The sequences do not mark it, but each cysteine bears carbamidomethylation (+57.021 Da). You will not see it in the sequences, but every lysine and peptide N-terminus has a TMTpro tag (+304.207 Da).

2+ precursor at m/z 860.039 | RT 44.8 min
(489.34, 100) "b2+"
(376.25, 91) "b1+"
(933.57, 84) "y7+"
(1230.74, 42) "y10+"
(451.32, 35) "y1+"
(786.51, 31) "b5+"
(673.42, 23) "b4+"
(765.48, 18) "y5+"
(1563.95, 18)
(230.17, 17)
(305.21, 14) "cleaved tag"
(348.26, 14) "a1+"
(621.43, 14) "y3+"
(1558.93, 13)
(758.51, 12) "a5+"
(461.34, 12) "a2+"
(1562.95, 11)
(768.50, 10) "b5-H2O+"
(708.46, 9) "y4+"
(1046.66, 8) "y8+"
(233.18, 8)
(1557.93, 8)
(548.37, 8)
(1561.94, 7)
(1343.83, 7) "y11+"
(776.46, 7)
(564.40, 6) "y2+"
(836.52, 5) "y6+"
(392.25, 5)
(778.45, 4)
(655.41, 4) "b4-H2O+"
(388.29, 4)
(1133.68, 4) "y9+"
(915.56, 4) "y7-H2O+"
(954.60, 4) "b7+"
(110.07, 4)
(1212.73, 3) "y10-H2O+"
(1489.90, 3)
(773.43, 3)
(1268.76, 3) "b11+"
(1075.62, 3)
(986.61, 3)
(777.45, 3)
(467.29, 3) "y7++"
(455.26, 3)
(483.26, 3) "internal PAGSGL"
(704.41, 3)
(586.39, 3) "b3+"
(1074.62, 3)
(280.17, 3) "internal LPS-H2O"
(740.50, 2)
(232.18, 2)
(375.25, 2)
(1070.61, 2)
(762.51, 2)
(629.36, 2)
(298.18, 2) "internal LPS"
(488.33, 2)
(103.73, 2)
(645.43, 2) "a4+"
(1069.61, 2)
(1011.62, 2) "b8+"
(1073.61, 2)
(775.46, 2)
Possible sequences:
1. ALPSLPAGSGLK, probability 99%
PTMs: only the fixed ones
Explained intensity: 78%
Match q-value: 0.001
Organism: Homo sapiens
Peptide ends: one end was not made by the enzyme
Order not shown by the fragments: none

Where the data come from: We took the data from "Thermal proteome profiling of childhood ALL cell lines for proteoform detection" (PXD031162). The material is from Homo sapiens. Thermal proteome profiling of 20 childhood B cell precursor acute lymphoblastic leukemia cell lines was used to detect functional proteoform groups from peptide melting curves and to link proteoform thermal stability to drug sensitivity. Each TMTpro 16-plex set combines eight heating temperatures (41–63 °C) of two cell lines and was deeply fractionated by HiRIEF before LC-MS/MS. The sample: material: cells; health: childhood B cell precursor acute lymphoblastic leukemia; extract: soluble protein after heat treatment; fraction: 57. Enzyme: trypsin. The fragmentation method was HCD, and the measurements were made on Q Exactive HF.